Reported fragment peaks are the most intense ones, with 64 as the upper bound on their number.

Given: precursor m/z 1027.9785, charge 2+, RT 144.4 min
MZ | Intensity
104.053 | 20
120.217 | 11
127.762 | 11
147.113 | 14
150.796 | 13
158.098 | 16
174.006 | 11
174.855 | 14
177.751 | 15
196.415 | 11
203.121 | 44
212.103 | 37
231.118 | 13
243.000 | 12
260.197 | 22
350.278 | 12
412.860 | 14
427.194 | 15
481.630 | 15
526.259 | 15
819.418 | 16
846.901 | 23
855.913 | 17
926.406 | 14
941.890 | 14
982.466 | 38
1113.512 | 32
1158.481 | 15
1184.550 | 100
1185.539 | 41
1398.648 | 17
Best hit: MVDPNTNVAMYESDDIIK [0.90]
Monoisotopic mass: 2053.9336 Da
Error: +4.3 ppm
Intensity explained: 59%
Bonds covered: 7 of 17
Species: Physcomitrium patens
Order taken from the database: M1-V2, D3-V8, E12-I16
Identified fragments: {"147.113": "y1 +K", "260.197": "y2 +I", "819.418": "y7", "982.466": "y8 +Y", "1113.512": "y9 +M", "1184.550": "y10 +A", "231.118": "b2 +MV", "846.901": "y15-17(2+)", "203.121": "a2", "212.103": "internal-PN", "427.194": "internal-PNTN", "526.259": "internal-PNTNV", "104.053": "imm M"}

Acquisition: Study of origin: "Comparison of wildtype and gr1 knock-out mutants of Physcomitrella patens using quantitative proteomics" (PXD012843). Derived from Physcomitrium patens. The sample: material: protonema; treatment: high light; time: 1 h; mixed genotypes: wild type background (plastid roGFP2 sensor line) and gr1 knockout. Proteins were digested with trypsin. Tandem mass spectra were obtained on Q Exactive by means of HCD fragmentation.